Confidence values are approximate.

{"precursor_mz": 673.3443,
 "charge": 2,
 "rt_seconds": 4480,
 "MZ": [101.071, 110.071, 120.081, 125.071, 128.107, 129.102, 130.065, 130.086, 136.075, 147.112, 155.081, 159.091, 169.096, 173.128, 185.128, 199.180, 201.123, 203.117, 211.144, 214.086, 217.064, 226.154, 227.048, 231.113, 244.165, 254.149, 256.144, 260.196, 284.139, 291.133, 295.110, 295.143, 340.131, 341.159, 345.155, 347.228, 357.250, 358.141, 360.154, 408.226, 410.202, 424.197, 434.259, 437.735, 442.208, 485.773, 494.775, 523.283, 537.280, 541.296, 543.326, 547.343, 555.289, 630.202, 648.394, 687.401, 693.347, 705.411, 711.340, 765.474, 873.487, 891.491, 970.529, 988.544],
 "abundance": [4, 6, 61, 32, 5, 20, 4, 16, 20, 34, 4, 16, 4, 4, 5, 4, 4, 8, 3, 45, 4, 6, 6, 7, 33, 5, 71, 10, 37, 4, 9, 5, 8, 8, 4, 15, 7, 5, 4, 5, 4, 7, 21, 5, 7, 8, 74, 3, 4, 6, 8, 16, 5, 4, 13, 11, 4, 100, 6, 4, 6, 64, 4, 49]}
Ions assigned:
ion	m/z
y1 +K	147.112
y2 +L	260.196
y3 +S	347.228
y4 +S	434.259
y5 +L	547.343
y6 +T	648.394
y7 +G	705.411
y8 +W	891.491
y9 +P	988.544
y9^2	494.775
b3 +C(+39.99)TL	358.141
y1-H2O	129.102
y1-NH3	130.086
y7-H2O	687.401
y8-H2O	873.487
y8-NH3^2	437.735
y9-H2O	970.529
y9-H2O^2	485.773
b2-H2O	227.048
b3-H2O	340.131
a2	217.064
internal LS-CO	173.128
internal LS	201.123
internal LP	211.144
internal PW-CO	256.144
internal PW	284.139
internal PWG	341.159
internal WGT	345.155
internal PWGT	442.208
internal PWGTL	555.289
W immonium	159.091
Candidates, best first:
  C(+39.99)TLPWGTLSSLK: 0.75
  something else: 0.25
Observed mass: 1344.674 Da

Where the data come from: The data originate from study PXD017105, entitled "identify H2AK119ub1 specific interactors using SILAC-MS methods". Source species: Homo sapiens. The sample: strain: HEK293T; material: nuclear extract pull-down; extract: mononucleosome pull-down, in-gel digest; bait: H2AK119ub1 mononucleosome and unmodified H2A mononucleosome mixed. Proteins were digested with trypsin. Spectra were recorded on Q Exactive using HCD fragmentation.